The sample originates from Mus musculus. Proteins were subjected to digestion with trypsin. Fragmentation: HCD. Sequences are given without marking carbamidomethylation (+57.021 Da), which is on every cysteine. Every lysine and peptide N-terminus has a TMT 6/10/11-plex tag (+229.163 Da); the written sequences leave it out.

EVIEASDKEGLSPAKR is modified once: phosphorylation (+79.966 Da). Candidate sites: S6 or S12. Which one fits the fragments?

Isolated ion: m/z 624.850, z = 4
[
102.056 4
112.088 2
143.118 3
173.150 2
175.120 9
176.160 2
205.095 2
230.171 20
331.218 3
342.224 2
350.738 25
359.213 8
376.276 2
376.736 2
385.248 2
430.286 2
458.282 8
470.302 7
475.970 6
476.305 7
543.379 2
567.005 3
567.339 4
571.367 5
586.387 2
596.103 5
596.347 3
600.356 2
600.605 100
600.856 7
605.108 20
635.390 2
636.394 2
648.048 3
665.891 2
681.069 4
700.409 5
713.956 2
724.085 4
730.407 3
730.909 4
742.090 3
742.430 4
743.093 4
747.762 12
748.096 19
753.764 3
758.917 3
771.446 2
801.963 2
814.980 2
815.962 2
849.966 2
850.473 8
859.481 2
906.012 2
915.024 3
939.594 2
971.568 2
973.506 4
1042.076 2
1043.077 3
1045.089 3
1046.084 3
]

Result: site S12, EVIEASDKEGLS(+79.97)PAKR. Placement on S12 fits b9^2+ at 730.407, b10^2+ at 758.917 and b7 at 973.506; placement on S6 does not.

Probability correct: 99%
Peak annotations: 102.056 [imm E], 112.088 [imm R-NH3], 175.120 [y1], 230.171 [cleaved tag], 331.218 [a1], 342.224 [y4-NH3^2+], 350.738 [y4^2+], 359.213 [b1], 385.248 [y5-H3PO4^2+], 430.286 [a2], 458.282 [b2], 470.302 [y7-H3PO4^2+], 571.367 [b3], 586.387 [y3-NH3], 600.356 [p-H3PO4^4+], 665.891 [b8^2+], 700.409 [b4], 730.407 [b9^2+], 730.909 [b9^2+ M+1], 758.917 [b10^2+], 771.446 [b5], 849.966 [b12-H3PO4^2+], 939.594 [y7-H3PO4], 973.506 [b7]